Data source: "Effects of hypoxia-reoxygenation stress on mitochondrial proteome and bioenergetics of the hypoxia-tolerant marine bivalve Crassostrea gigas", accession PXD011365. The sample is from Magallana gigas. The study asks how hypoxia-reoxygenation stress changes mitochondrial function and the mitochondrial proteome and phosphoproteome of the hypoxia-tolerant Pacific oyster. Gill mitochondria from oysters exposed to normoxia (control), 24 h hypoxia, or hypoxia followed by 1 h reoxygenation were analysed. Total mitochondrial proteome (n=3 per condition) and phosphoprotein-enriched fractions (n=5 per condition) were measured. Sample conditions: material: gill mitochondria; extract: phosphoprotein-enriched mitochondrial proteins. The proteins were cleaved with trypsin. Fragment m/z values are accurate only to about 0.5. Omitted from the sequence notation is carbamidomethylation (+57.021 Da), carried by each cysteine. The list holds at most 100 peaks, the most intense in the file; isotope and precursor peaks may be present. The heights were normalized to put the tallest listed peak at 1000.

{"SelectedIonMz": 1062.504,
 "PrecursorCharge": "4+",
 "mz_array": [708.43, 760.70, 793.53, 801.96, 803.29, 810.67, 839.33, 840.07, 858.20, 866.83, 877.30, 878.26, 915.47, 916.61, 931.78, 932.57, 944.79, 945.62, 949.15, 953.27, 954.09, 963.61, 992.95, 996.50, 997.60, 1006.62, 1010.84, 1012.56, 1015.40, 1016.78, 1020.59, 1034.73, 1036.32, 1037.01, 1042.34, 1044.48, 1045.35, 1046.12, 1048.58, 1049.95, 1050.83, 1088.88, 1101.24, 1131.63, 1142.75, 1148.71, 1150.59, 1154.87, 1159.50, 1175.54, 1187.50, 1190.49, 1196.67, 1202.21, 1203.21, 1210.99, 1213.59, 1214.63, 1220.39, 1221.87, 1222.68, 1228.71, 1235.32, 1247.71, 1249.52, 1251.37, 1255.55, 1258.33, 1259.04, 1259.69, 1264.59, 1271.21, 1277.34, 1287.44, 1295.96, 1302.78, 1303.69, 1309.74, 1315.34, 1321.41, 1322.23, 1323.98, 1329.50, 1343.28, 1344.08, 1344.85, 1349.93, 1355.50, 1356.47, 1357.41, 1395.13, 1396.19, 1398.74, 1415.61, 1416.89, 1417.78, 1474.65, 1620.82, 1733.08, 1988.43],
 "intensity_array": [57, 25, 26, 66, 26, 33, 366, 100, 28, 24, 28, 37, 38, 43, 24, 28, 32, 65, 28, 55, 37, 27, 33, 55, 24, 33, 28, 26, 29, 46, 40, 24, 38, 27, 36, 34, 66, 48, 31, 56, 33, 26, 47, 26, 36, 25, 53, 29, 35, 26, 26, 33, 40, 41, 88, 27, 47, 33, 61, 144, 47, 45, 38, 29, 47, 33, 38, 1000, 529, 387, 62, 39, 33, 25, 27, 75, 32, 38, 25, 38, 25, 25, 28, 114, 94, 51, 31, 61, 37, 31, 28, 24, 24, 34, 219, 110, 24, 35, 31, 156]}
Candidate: AITGELGCLSVSNIFGIPTVQNAFDEEGNPKNDHMESGAK [90%]
PTMs: only the fixed ones
Elemental formula: C181H284N50O64S2
Calculated mass: 4245.9947 Da
Backbone bonds with an ion: 8 of 39
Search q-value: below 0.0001
Observed mass: 4245.987 Da
Order taken from the database: A1-E5, G7-L9, S10-N13, G16-I17, P18-N29, P30-K40
Labelled peaks:
839.33: y(23)(3+)
915.47: b(9)
1213.59: y(11)
1214.63: y(11) M+1
1221.87: y(34)(3+)
1258.33: y(23)(2+)
1259.69: y(35)(3+)
1302.78: b(13)
1303.69: b(13) M+1
1343.28: y(25)(2+)
1415.61: b(14)
1416.89: y(26)(2+)